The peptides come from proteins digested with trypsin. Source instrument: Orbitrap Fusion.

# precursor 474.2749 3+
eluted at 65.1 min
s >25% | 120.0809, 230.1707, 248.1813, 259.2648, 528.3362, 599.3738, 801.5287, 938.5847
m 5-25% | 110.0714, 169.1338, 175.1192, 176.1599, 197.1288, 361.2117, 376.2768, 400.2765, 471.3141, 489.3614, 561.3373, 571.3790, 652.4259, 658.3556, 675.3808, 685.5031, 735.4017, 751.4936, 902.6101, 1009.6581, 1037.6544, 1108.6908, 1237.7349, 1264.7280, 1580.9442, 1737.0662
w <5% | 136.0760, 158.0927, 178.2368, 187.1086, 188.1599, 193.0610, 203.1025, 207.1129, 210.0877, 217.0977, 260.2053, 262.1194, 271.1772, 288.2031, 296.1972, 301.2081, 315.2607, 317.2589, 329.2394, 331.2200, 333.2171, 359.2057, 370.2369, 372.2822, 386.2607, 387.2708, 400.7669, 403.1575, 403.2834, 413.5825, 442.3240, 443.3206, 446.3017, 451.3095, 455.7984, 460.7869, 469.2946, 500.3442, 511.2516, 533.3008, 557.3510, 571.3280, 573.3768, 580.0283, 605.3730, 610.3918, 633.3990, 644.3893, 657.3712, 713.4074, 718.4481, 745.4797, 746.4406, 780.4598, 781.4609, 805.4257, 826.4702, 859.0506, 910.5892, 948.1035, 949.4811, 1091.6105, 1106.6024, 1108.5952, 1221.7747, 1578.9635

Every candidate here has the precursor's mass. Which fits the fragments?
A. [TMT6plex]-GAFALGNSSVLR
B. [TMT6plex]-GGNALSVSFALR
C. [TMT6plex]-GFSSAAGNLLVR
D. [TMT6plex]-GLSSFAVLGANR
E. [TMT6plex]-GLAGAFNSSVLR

It's E: [TMT6plex]-GLAGAFNSSVLR. Tally of matched b and y ions: 6 for A, 2 for B, 2 for C, 2 for D and 10 for E.

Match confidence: high
Annotation:
175.1192: y1
288.2031: y2
387.2708: y3
561.3373: y5
675.3808: y6
400.2765: b2
471.3141: b3
528.3362: b4
599.3738: b5
746.4406: b6
158.0927: y1-NH3
271.1772: y2-NH3
657.3712: y6-H2O
658.3556: y6-NH3
805.4257: y7-NH3
372.2822: a2
443.3206: a3
500.3442: a4
571.3790: a5
718.4481: a6
120.0809: imm F
230.1707: tag ion